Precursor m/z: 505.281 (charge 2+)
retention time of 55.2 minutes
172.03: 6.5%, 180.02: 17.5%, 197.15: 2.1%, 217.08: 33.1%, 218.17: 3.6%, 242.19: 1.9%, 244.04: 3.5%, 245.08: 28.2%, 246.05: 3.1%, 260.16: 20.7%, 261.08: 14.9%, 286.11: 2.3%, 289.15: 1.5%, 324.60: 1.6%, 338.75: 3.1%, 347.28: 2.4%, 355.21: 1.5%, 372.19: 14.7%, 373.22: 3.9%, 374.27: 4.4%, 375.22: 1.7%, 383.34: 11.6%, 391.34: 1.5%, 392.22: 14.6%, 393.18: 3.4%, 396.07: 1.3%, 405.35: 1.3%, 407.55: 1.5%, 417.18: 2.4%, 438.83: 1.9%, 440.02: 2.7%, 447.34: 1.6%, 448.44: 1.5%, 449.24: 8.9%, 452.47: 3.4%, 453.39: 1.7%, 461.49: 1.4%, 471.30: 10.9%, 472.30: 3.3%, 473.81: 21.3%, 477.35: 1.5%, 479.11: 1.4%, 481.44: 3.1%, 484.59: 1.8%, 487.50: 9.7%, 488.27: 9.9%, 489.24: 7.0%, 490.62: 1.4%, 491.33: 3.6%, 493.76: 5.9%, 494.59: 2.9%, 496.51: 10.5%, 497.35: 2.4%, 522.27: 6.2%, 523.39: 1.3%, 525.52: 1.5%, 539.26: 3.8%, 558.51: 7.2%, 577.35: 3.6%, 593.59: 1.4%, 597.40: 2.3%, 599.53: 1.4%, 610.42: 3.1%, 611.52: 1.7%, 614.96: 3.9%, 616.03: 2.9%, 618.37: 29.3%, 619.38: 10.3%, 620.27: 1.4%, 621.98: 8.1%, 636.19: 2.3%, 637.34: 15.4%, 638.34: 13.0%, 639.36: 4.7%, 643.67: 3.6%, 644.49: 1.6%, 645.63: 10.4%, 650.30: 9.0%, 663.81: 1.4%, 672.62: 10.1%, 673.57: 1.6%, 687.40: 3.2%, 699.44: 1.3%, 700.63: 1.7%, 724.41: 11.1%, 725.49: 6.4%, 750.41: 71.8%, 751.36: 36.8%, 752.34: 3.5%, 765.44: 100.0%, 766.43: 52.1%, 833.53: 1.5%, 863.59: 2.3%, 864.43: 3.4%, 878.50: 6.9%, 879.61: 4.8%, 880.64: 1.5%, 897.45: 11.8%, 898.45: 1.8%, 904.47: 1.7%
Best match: MLFFVPQK (99%)
Molecular formula: C50H76N10O10S | Theoretical neutral mass: 1008.5467 Da | Observed mass: 1008.547 Da | Residues whose order the peaks leave open: P6-Q7
Interpreted peaks: 217.08 a2 | 245.08 b2 | 372.19 y3 | 373.22 y3 13C | 374.27 b3-H2O | 383.34 y6^2 | 392.22 b3 | 393.18 b3 13C | 471.30 y4 | 472.30 y4 13C | 496.51 prec-H2O^2 | 539.26 b4 | 618.37 y5 | 619.38 y5 13C | 638.34 b5 | 639.36 b5 13C | 765.44 y6 | 766.43 y6 13C | 863.59 b7 | 878.50 y7 | 879.61 y7 13C

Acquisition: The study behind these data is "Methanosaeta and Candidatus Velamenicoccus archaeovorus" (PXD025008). Experimental condition: run type: fraction series; organism: Methanosaeta and Candidatus Velamenicoccus archaeovorus (enrichment culture); material: cells; medium: methanogenic medium with limonene as carbon source; extract: 10 000 S pellet (10kS cells); fraction: gel slice 04. Protein cleavage by trypsin. Instrument: LTQ Orbitrap Velos, CID. Low-resolution MS/MS; allow 0.5 m/z on fragment masses.